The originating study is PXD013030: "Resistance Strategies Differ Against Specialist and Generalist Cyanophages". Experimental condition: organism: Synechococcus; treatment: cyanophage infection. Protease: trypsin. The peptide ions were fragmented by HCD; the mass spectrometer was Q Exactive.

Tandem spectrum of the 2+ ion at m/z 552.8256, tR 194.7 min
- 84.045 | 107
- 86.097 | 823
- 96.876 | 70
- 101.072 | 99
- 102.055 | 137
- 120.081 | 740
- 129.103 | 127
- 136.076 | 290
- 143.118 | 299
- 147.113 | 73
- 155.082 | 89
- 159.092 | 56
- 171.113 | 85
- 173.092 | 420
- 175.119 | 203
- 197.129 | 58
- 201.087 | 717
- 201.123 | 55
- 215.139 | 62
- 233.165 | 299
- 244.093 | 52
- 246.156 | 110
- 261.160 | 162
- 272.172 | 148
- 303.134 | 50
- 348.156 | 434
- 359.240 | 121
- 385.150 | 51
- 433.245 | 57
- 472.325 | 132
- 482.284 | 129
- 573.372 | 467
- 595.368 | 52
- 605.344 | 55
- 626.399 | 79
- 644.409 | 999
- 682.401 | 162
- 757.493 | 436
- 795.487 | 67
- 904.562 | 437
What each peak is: 644.409 is y6 | 86.097 is immonium L/I | 120.081 is immonium F | 201.087 is b2 | 573.372 is y5 | 904.562 is y8 | 757.493 is y7 | 348.156 is b3 | 173.092 is a2 | 233.165 is internal FL-CO | 175.119 is y1 | 261.160 is internal FL | 102.055 is immonium E | 472.325 is y4 | 359.240 is y3 | 246.156 is y2 | 84.045 is immonium E-H2O | 626.399 is y6-H2O | 215.139 is internal TL | 197.129 is internal TL-H2O | 433.245 is internal FLAT
Ranking:
1. AEFLATLLAR (99%)
Modifications: none
Elemental formula: C51H85N13O14
Theoretical neutral mass: 1103.6339 Da
Mass error: +2.5 ppm
Intensity explained: 78%
Cleavages seen: 8 of 9
Measured neutral mass: 1103.637 Da
Stretches of unproven order: A1-E2
Looks chimeric with: YDQLNDLLSLGLHR (3+), giving 482.284 is y4 | 595.368 is y5 | 682.401 is y6 | 795.487 is y7